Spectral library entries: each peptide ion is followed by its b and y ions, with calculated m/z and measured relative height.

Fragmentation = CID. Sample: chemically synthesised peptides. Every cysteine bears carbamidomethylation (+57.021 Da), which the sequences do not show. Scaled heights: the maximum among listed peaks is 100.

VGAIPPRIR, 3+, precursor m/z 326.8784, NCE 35
144.6051  0.2 "y2^2"; 157.0972  8.8 "b2"; 175.1190  5.4 "y1"; 228.1343  4.0 "b3"; 271.1821  0.9 "y4^2";
288.2030  7.8 "y2"; 319.7085  22.1 "y5^2"; 341.2183  1.8 "b4"; 346.2161  1.3 "b7^2"; 376.2505  10.4 "y6^2";
411.7690  42.7 "y7^2"; 438.2711  1.9 "b5"; 440.2798  100.0 "y8^2"; 444.3041  0.3 "y3"; 535.3239  0.1 "b6";
541.3569  0.2 "y4"; 638.4097  0.3 "y5"

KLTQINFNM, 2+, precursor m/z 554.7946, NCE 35
236.1499  0.3 "b4^2"; 242.1863  7.7 "b2"; 264.1013  30.9 "y2"; 292.6920  0.8 "b5^2"; 343.2340  15.2 "b3";
411.1697  26.4 "y3"; 423.2476  11.4 "b7^2"; 471.2926  52.8 "b4"; 480.2691  46.9 "b8^2"; 525.2126  70.6 "y4";
584.3766  100.0 "b5"; 638.2966  21.3 "y5"; 698.4196  45.2 "b6"; 766.3552  12.1 "y6"; 845.4880  53.0 "b7";
867.4029  11.3 "y7"; 959.5309  57.9 "b8"; 980.4870  0.1 "y8"

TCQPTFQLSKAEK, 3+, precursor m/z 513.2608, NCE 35
147.1128  0.6 "y1"; 174.0999  0.1 "y3^2"; 238.1474  0.8 "y4^2"; 262.0856  26.4 "b2"; 276.1554  2.3 "y2";
338.2054  0.9 "y6^2"; 347.1925  3.6 "y3"; 390.1442  8.9 "b3"; 402.2347  2.4 "y7^2"; 475.2875  5.8 "y4";
475.7689  5.8 "y8^2"; 487.1969  6.4 "b4"; 526.2928  4.4 "y9^2"; 562.3195  6.0 "y5"; 574.8192  72.1 "y10^2";
588.2446  3.1 "b5"; 638.8484  100.0 "y11^2"; 675.4036  7.6 "y6"; 696.3348  4.3 "b12^2"; 718.8638  17.8 "y12^2";
735.3130  1.6 "b6"; 803.4622  5.1 "y7"; 863.3716  1.9 "b7"; 950.5306  1.1 "y8"; 976.4557  0.1 "b8";
1051.5782  0.6 "y9"; 1063.4877  0.1 "b9"; 1148.6310  0.6 "y10"

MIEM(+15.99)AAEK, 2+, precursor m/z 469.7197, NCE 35
147.1128  1.8 "y1"; 245.1318  24.7 "b2"; 276.1554  6.5 "y2"; 283.1361  0.1 "y5^2"; 347.1925  6.4 "y3";
374.1744  4.5 "b3"; 404.1995  3.5 "y7^2"; 418.2296  5.4 "y4"; 521.2098  2.5 "b4"; 565.2650  10.3 "y5";
592.2469  3.7 "b5"; 663.2841  7.5 "b6"; 694.3076  100.0 "y6"; 792.3267  7.1 "b7"; 807.3917  16.9 "y7"

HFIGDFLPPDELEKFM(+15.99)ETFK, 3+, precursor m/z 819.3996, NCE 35
262.6394  0.9 "y4^2"; 285.1346  80.7 "b2"; 294.1812  4.5 "y2"; 336.1571  0.2 "y5^2"; 359.1714  0.3 "b6^2";
395.2289  13.2 "y3"; 398.2187  25.0 "b3"; 415.7134  3.6 "b7^2"; 455.2401  4.2 "b4"; 473.7388  18.1 "y7^2";
524.2715  10.0 "y4"; 538.2601  3.0 "y8^2"; 570.2671  42.8 "b5"; 570.2797  42.8 "b10^2"; 594.8021  7.8 "y9^2";
634.8010  3.1 "b11^2"; 659.3234  40.7 "y10^2"; 671.3069  14.0 "y5"; 691.3430  6.9 "b12^2"; 716.8369  7.8 "y11^2";
717.3355  50.4 "b6"; 755.8643  24.3 "b13^2"; 765.3632  20.1 "y12^2"; 813.8896  9.2 "y13^2"; 818.3753  0.9 "y6";
830.4196  100.0 "b7"; 927.4723  5.6 "b8"; 943.9659  74.4 "y15^2"; 946.4703  23.3 "y7"; 966.9637  1.9 "b16^2";
1001.4794  24.3 "y16^2"; 1024.5250  1.9 "b9"; 1031.4850  81.2 "b17^2"; 1075.5128  17.2 "y8"; 1082.0088  3.6 "b18^2";
1139.5520  18.1 "b10"; 1155.5430  8.3 "b19^2"; 1188.5969  9.3 "y9"; 1268.5946  9.6 "b11"; 1317.6395  8.7 "y10";
1381.6787  4.5 "b12"; 1432.6665  1.4 "y11"; 1510.7213  10.4 "b13"; 1626.7720  26.6 "y13"; 1638.8163  0.8 "b14";
1739.8561  0.6 "y14"